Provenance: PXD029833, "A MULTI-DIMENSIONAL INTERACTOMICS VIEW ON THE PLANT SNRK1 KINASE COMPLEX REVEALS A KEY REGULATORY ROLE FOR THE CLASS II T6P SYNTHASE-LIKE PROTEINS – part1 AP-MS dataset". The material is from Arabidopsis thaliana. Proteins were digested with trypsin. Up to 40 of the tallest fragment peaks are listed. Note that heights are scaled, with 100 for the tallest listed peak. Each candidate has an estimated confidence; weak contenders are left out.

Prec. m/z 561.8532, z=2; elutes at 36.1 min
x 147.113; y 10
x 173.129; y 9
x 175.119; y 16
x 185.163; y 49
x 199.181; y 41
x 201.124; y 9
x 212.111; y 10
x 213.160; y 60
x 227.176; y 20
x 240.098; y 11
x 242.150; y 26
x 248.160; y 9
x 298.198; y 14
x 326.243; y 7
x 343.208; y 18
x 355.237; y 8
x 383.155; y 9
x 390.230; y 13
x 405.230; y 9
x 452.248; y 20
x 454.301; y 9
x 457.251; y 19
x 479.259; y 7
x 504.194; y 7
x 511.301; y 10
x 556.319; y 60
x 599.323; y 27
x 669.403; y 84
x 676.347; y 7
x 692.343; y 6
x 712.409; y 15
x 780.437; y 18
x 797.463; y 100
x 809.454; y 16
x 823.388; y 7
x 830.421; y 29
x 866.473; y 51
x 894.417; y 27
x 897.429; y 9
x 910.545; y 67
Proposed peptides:
1) VLIQIVNPAR - 99%
Chemical formula: C51H91N15O13; Calculated monoisotopic mass: 1121.6921 Da; Matched intensity: 63%; Bonds covered: 7 of 9; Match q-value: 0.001
Fragment annotation:
x 147.113; y 10; ann unassigned
x 173.129; y 9; ann unassigned
x 175.119; y 16; ann y1
x 185.163; y 49; ann a2
x 199.181; y 41; ann internal LI-CO
x 201.124; y 9; ann unassigned
x 212.111; y 10; ann unassigned
x 213.160; y 60; ann b2
x 227.176; y 20; ann internal LI
x 240.098; y 11; ann unassigned
x 242.150; y 26; ann internal IQ
x 248.160; y 9; ann unassigned
x 298.198; y 14; ann unassigned
x 326.243; y 7; ann b3
x 343.208; y 18; ann y3
x 355.237; y 8; ann unassigned
x 383.155; y 9; ann unassigned
x 390.230; y 13; ann unassigned
x 405.230; y 9; ann unassigned
x 452.248; y 20; ann unassigned
x 454.301; y 9; ann b4
x 457.251; y 19; ann y4
x 479.259; y 7; ann unassigned
x 504.194; y 7; ann unassigned
x 511.301; y 10; ann unassigned
x 556.319; y 60; ann y5
x 599.323; y 27; ann unassigned
x 669.403; y 84; ann y6
x 676.347; y 7; ann unassigned
x 692.343; y 6; ann unassigned
x 712.409; y 15; ann unassigned
x 780.437; y 18; ann y7-NH3
x 797.463; y 100; ann y7
x 809.454; y 16; ann unassigned
x 823.388; y 7; ann unassigned
x 830.421; y 29; ann unassigned
x 866.473; y 51; ann unassigned
x 894.417; y 27; ann unassigned
x 897.429; y 9; ann unassigned
x 910.545; y 67; ann y8